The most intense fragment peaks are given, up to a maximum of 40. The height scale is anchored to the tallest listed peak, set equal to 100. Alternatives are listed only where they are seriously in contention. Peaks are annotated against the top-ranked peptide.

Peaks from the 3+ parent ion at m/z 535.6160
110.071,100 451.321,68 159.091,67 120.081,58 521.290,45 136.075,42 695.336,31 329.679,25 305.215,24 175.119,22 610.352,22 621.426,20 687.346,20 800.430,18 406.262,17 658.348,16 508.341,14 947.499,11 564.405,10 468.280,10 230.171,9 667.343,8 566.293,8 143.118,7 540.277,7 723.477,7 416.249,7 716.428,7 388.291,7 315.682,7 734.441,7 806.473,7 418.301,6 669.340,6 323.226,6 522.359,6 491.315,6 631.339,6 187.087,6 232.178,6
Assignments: y1 +R at 175.119 | y4 +TYT at 540.277 | y5 +F at 687.346 | y6 +I at 800.430 | y7 +F at 947.499 | b1 +(tmtpro)-T at 406.262 | b2 +D at 521.290 | b3 +H at 658.348 | b3(2+) at 329.679 | y5-H2O at 669.340 | Imm-H at 110.071 | Imm-F at 120.081 | Imm-Y at 136.075 | tag ion at 305.215
Plausible peptides:
  (tmtpro)-TDHFIFTYTR (very high)
Modified residues: a TMTpro tag on the N-terminus
Chemical formula: C69[13C]7H110N16[15N]2O20
Mass error: -3.6 ppm
Matched intensity: 53%
Cleavages seen: 7 of 9
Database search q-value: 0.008
From protein: Leucine-rich repeat-containing protein 42 (LRRC42, Q9Y546)
Organism: Homo sapiens
Order taken from the database: T7-T9

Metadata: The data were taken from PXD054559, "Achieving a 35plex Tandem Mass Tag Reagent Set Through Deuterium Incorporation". The sample under study is from Homo sapiens. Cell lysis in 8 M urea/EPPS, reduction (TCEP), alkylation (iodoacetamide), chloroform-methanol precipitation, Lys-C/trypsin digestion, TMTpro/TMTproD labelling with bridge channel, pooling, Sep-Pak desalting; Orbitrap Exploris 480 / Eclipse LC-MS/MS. Sample conditions: material: cells. The protease here was trypsin. Fragmented using HCD.